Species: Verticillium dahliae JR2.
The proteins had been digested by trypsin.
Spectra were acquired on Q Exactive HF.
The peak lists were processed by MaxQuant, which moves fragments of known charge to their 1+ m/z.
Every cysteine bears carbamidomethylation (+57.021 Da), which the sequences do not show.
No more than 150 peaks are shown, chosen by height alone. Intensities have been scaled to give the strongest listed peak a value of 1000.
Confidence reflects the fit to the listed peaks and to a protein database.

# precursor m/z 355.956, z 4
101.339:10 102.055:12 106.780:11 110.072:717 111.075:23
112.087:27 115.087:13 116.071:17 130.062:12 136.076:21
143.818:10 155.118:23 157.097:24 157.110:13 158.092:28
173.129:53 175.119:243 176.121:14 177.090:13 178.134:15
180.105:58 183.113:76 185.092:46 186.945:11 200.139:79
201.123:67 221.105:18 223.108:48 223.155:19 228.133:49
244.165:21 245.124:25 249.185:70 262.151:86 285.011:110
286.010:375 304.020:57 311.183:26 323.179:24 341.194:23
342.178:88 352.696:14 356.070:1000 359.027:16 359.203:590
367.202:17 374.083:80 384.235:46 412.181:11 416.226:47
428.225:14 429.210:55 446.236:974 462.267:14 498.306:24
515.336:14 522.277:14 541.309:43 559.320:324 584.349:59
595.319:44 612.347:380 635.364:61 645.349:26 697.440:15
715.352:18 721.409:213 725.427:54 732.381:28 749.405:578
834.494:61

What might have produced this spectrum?
INIRVEHISPSR
Estimated confidence: confident, 99%

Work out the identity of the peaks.
102.055 (immonium E), 110.072 (immonium H), 111.075 (immonium H iso1), 112.087 (immonium R-NH3), 157.097 (SP-CO internal), 157.110 (y1-H2O), 158.092 (y1-NH3), 173.129 (IS-CO internal), 175.119 (y1), 176.121 (y1 iso1), 180.105 (y3²⁺), 183.113 (IS-H2O internal), 185.092 (SP internal), 200.139 (a2), 201.123 (IS internal), 228.133 (b2), 245.124 (y2-NH3), 262.151 (y2), 341.194 (y3-H2O), 342.178 (y3-NH3), 359.203 (y3), 384.235 (NIR internal), 428.225 (y4-H2O), 429.210 (y4-NH3), 446.236 (y4), 498.306 (IRVE internal), 522.277 (RVEH internal), 541.309 (y5-H2O), 559.320 (y5), 697.440 (a6), 725.427 (b6)

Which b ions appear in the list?
b2 and b6.

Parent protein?
60S ribosomal protein L21-A (BJF96_g8705, A0A2J8DQX4), residues 89 to 100.